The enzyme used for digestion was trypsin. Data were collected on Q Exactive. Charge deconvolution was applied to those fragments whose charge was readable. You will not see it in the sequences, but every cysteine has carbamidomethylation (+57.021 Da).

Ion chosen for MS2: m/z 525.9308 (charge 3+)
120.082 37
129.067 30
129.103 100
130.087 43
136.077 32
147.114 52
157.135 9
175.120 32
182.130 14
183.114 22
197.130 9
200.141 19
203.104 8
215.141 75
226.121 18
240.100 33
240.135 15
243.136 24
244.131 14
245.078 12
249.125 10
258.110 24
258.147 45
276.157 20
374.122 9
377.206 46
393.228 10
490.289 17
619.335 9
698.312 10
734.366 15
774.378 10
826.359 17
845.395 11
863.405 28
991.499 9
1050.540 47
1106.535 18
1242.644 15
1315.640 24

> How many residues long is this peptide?
Number of residues: 13.

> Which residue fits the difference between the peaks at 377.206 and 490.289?
Spacing 113.083 -> leucine or isoleucine (L/I), residue mass 113.084.

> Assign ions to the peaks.
y1 (147.114) | y2 (276.157) | y3 (377.206) | y4 (490.289) | y5 (619.335) | y6 (734.366) | y7 (863.405) | y8 (991.499) | y9 (1106.535) | b2 (243.136) | y1-H2O (129.103) | y1-NH3 (130.087) | y2-H2O (258.147) | y7-H2O (845.395) | y11-H2O (1315.640) | a2 (215.141) | internal EQ-H2O (240.100) | internal DK (244.131) | internal ED (245.078) | internal EQ (258.110) | internal EDE (374.122)

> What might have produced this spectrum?
IEQVDKEDEITEK (prob. 0.99)

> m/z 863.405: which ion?
That peak, m/z 863.405, is y7: the last 7 residues (EDEITEK), charge 1+.

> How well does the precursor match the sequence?
The calculated m/z equals 525.9298; accordingly, the error equals +1.9 ppm.

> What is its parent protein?
Nucleolar protein 58 (NOP58, Q9Y2X3), residues 445 to 457.